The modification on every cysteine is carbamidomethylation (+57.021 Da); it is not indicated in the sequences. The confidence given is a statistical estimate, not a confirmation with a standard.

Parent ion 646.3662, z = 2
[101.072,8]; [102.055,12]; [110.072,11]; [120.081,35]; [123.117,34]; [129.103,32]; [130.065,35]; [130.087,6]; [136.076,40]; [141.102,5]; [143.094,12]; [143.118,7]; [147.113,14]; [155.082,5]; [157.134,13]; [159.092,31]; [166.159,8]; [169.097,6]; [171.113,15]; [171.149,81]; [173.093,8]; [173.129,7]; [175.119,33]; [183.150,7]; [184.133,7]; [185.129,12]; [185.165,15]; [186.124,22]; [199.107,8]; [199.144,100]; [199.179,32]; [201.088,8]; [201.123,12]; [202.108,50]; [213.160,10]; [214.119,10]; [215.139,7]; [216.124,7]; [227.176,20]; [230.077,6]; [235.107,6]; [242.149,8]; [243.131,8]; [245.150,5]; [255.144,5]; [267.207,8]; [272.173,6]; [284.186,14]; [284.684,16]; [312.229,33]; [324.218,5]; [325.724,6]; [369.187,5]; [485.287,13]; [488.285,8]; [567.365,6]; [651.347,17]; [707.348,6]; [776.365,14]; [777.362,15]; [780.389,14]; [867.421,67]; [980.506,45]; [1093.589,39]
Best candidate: VVILSEYAIER 99%
Mods: none | Elemental formula: C59H98N14O18 | Calculated monoisotopic mass: 1290.7184 Da | Precursor error: -0.4 ppm | Bond coverage: 7 of 10 | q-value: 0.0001 | Protein: Type I phosphodiesterase/nucleotide pyrophosphatase (Esi_0104_0083, D7FH31) | Position in protein: 266-276 | Protein's organism: Ectocarpus siliculosus | Precursor neutral mass: 1290.718 Da | Order taken from the database: A8-E10
Peak annotations: y1 175.119, y4 488.285, y5 651.347, y6 780.389, y7 867.421, y8 980.506, y9 1093.589, b2 199.144, b3 312.229, a2 171.149, internal-AI-28 157.134, internal-LS-28 173.129, internal-AI 185.129, internal-VI-28 185.165, internal-IL-28 199.179, internal-LS 201.123, internal-VI 213.160, internal-IL 227.176, internal-YA 235.107, immonium E 102.055, immonium Y 136.076

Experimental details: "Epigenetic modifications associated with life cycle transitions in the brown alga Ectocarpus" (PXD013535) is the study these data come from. Organism of origin: Ectocarpus siliculosus. Sample details: strain: Ec32; material: histones from isolated nuclei; extract: acid-extracted histones, SDS-PAGE gel band, protease digest. The digest was prepared with trypsin. The mass spectrometer used was Q Exactive HF-X, with HCD as the fragmentation method.